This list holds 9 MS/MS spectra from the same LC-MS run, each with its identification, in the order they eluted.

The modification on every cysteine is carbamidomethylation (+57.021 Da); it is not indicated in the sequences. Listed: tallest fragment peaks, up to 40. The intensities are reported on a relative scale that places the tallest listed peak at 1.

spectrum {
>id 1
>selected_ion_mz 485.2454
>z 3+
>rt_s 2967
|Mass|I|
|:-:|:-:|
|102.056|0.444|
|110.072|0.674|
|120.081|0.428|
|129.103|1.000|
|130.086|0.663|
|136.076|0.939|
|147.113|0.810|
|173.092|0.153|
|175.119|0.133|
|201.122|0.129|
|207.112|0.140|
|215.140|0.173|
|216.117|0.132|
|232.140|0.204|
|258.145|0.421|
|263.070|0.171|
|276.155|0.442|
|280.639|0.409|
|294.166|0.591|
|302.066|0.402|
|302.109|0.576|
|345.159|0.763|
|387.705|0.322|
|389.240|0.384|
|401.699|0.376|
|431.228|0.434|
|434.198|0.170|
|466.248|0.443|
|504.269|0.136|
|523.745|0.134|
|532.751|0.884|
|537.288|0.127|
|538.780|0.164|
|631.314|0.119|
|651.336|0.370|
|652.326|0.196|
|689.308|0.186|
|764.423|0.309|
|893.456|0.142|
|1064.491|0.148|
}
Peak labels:
- y_1, 147.11
- y_2, 276.16
- y_3, 389.24
- y_4, 504.27
- y_5, 651.34
- y_6, 764.42
- y_7, 893.46
- b_2, 294.17
- b_3, 431.23
- b_3 2+, 216.12
- b_4 2+, 280.64
- b_5, 689.31
- b_5 2+, 345.16
- b_6 2+, 401.70
- b_8, 1064.49
- b_8 2+, 532.75
- y_1-H2O, 129.10
- y_1-NH3, 130.09
- y_2-H2O, 258.15
- b_3-H2O 2+, 207.11
- b_8-H2O 2+, 523.75
- immonium E, 102.06
- immonium H, 110.07
- immonium F, 120.08
Top hit: RHHEEIFDLEK with an M+1 precursor
How sure: very strong, 99%
Modified residues: none | Chemical formula: C64H97N19O20 | Matched intensity: 70% | Cleavages seen: 9 of 10

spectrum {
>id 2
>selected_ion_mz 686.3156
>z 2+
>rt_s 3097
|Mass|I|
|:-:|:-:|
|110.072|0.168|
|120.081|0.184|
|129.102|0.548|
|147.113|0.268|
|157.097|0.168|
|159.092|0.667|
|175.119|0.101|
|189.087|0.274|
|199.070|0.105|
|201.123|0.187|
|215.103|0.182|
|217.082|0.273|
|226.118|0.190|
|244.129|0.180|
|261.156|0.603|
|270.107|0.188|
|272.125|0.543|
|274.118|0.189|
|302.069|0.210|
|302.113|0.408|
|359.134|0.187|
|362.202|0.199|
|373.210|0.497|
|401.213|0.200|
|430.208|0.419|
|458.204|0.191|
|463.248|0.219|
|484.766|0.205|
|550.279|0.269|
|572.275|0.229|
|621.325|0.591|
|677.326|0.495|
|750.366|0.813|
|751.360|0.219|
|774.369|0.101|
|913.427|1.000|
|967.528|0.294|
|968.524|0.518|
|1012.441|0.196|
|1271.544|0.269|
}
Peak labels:
- y_1, 147.11
- y_2, 261.16
- y_3, 362.20
- y_4, 463.25
- y_5, 550.28
- y_6, 621.33
- y_7, 750.37
- y_8, 913.43
- y_11, 1271.54
- b_2, 157.10
- b_3, 272.13
- b_4, 458.20
- a_2, 129.10
- a_3, 244.13
- a_4, 430.21
- internal ST, 189.09
- internal DW-CO, 274.12
- internal DW, 302.11
- internal GDW, 359.13
- immonium W, 159.09
Top hit: VGDWYEASTTNK with an M+1 precursor
How sure: very strong, 99%
Modified residues: none | Chemical formula: C60H87N15O22 | Matched intensity: 63% | Cleavages seen: 11 of 11

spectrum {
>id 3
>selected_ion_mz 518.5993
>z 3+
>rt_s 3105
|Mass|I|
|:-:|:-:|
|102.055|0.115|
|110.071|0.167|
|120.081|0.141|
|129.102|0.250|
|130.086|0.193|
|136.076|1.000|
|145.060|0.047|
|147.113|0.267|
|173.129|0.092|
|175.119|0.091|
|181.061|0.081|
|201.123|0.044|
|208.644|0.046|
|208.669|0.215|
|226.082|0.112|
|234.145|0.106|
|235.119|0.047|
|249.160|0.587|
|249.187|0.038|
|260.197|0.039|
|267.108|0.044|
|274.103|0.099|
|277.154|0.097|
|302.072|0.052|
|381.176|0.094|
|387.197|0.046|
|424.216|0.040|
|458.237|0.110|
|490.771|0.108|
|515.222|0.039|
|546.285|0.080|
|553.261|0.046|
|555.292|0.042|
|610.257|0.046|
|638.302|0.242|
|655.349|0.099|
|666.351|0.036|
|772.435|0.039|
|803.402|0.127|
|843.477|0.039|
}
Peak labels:
- y_1, 147.11
- y_2, 260.20
- y_6, 772.44
- y_7, 843.48
- y_8 2+, 490.77
- y_9 2+, 555.29
- y_11 2+, 655.35
- y_1-H2O, 129.10
- y_1-NH3, 130.09
- y_9-H2O 2+, 546.29
- b_2-H2O, 226.08
- b_9-H2O 2+, 515.22
- a_1, 102.06
- immonium H, 110.07
- immonium F, 120.08
Top hit: ENSIEHAHEVFLK with an M+1 precursor
How sure: very strong, 99%
Modified residues: none | Chemical formula: C69H105N19O22 | Matched intensity: 33% | Cleavages seen: 7 of 12

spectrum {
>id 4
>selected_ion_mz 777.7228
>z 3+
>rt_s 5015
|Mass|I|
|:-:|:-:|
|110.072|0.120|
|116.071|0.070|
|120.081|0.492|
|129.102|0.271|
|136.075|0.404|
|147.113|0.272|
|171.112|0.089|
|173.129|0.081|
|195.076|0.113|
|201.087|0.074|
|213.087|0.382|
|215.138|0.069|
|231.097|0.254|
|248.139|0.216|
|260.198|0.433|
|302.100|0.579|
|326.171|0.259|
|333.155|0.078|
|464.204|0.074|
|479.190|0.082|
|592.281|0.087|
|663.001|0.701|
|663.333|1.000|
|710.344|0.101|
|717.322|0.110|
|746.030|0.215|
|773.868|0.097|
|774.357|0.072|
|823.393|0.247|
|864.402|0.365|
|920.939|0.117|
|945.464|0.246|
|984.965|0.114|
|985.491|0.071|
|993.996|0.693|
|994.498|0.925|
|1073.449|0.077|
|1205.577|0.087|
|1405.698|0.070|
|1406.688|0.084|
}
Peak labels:
- y_1, 147.11
- y_2, 260.20
- y_12, 1405.70
- y_16 2+, 945.46
- y_17 2+, 994.00
- y_17 3+, 663.00
- b_2, 231.10
- y_1-H2O, 129.10
- y_17-NH3 2+, 985.49
- b_2-H2O, 213.09
- b_3-H2O, 326.17
- immonium H, 110.07
- immonium F, 120.08
- y_17 3+ 13C, 663.33
- y_17 2+ 13C, 994.50
Top hit: ETLPPSNWPFHGNVHLEDLK with an M+1 precursor
How sure: strong, 90%
Modified residues: none | Chemical formula: C107H156N28O31 | Matched intensity: 63% | Cleavages seen: 6 of 19

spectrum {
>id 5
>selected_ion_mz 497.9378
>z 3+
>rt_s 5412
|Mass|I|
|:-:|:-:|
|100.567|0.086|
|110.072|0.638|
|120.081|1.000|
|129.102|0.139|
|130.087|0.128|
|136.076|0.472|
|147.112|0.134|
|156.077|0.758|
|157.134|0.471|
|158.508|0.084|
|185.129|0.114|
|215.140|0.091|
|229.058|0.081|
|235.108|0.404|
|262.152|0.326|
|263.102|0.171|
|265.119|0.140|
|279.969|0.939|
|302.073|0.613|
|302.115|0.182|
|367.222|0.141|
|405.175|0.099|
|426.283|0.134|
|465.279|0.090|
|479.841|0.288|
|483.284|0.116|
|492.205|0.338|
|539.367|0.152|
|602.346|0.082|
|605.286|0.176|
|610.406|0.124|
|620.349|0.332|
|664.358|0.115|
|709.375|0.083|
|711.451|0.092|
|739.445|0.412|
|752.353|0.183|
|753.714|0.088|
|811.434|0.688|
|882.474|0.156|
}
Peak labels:
- y_2, 262.15
- y_4, 492.21
- y_5, 605.29
- y_6, 752.35
- b_4, 426.28
- b_5, 539.37
- b_6, 610.41
- b_7, 739.45
- b_2-NH3 2+, 120.08
- a_7, 711.45
Top hit: RVLGLAEFLDDSR with an M+1 precursor
How sure: very strong, 99%
Modified residues: none | Chemical formula: C65H107N19O21 | Matched intensity: 27% | Cleavages seen: 7 of 12

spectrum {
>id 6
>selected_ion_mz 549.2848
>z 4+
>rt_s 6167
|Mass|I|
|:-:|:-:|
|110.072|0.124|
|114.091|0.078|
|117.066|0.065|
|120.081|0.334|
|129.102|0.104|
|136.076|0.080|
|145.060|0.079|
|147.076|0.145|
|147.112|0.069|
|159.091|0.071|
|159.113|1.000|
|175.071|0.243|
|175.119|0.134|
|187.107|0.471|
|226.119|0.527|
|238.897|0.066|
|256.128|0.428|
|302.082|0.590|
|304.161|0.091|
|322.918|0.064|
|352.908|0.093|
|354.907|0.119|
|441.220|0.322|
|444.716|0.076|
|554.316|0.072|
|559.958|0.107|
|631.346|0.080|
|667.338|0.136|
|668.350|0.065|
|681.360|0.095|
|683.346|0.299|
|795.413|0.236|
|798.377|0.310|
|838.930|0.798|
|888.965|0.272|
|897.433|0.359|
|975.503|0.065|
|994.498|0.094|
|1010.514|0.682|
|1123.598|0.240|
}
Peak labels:
- y_1, 175.12
- y_2, 304.16
- y_3, 441.22
- y_5, 683.35
- y_6, 798.38
- y_7, 897.43
- y_8, 1010.51
- y_9, 1123.60
- y_11 2+, 681.36
- y_13 2+, 795.41
- y_14 2+, 838.93
- y_17 2+, 975.50
- b_2, 145.06
- b_3-H2O, 226.12
- a_2, 117.07
- internal SS-CO, 147.08
- internal SV-CO, 159.11
- internal SS, 175.07
- internal SV, 187.11
- immonium H, 110.07
Top hit: GSVSSVSDITHIIVDEIHER with an M+1 precursor
How sure: very strong, 99%
Modified residues: none | Chemical formula: C93H153N27O34 | Matched intensity: 68% | Cleavages seen: 13 of 19

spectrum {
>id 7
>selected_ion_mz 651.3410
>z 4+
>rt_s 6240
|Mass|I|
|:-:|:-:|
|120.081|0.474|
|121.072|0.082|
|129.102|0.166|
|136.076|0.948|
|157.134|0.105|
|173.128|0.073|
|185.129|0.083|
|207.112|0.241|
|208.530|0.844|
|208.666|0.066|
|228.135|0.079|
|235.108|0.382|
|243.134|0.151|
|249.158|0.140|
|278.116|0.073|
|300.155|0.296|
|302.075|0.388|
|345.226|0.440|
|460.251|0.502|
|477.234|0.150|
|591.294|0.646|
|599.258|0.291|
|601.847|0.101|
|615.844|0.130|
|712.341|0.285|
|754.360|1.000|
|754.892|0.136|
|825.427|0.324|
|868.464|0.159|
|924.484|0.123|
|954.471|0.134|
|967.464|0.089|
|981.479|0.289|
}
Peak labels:
- y_3, 345.23
- y_4, 460.25
- y_5, 591.29
- y_6, 754.36
- y_9, 981.48
- y_17 2+, 954.47
- b_2, 185.13
- b_3, 300.16
- b_12 2+, 615.84
- b_14 2+, 754.89
- b_17 2+, 868.46
- a_2, 157.13
- internal LGG, 228.14
- immonium Y, 136.08
Top hit: AIDLKPGHVDALYN(deam)LGGLYMDLGR
How sure: strong, 85%
Modified residues: deamidation on N14 | Chemical formula: C117H184N30O35S | Precursor mass error: +3.4 ppm | Matched intensity: 53% | Cleavages seen: 11 of 23

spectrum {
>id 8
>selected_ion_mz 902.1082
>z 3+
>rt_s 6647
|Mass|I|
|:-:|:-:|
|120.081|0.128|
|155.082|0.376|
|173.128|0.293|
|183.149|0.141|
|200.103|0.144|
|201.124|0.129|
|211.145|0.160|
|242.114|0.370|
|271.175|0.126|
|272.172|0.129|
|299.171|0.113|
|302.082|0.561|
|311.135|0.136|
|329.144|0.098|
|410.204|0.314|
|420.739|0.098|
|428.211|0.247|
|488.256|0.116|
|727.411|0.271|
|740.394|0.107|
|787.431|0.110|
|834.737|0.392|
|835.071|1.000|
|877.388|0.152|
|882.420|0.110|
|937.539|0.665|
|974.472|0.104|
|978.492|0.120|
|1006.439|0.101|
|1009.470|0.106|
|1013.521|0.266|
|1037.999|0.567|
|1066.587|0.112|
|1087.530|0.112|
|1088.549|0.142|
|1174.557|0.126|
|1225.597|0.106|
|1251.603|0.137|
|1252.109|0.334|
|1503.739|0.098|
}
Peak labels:
- y_7, 877.39
- y_8, 1006.44
- y_18 2+, 1009.47
- y_19 2+, 1038.00
- y_20 2+, 1087.53
- y_22 2+, 1174.56
- y_24 2+, 1251.60
- y_24 3+, 834.74
- b_2, 201.12
- a_2, 173.13
- y_24 3+ 13C, 835.07
- y_24 2+ 13C, 1252.11
Top hit: LSPGSSVGAAIVDVENSLESDERENK with an M+2 precursor
How sure: strong, 90%
Modified residues: none | Chemical formula: C111H184N32O46 | Matched intensity: 39% | Cleavages seen: 7 of 25

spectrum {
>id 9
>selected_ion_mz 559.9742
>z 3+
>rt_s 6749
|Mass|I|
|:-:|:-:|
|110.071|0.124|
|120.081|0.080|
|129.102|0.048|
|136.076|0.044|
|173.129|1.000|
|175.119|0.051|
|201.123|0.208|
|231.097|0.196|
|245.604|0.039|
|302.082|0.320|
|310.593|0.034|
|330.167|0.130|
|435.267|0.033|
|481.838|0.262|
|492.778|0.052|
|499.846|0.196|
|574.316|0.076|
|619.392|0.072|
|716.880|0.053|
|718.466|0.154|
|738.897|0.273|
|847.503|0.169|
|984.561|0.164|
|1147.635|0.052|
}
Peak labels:
- y_1, 175.12
- y_3, 435.27
- y_5, 619.39
- y_6, 718.47
- y_7, 847.50
- y_8, 984.56
- y_9, 1147.64
- y_9 2+, 574.32
- y_12 2+, 738.90
- b_2, 201.12
- a_2, 173.13
- internal TE, 231.10
- internal TEV, 330.17
- immonium H, 110.07
- immonium F, 120.08
- immonium Y, 136.08
Top hit: SITEVYHEVAILFR with an M+1 precursor
How sure: very strong, 99%
Modified residues: none | Chemical formula: C78H121N19O22 | Matched intensity: 74% | Cleavages seen: 8 of 13

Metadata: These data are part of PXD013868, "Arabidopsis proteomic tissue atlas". Taxonomy: Arabidopsis thaliana. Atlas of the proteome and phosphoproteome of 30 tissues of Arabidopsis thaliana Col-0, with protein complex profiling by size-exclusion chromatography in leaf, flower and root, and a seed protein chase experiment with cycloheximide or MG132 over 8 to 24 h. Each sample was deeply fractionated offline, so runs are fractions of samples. The protease here was trypsin. Instrument: Q Exactive HF; fragmentation: HCD.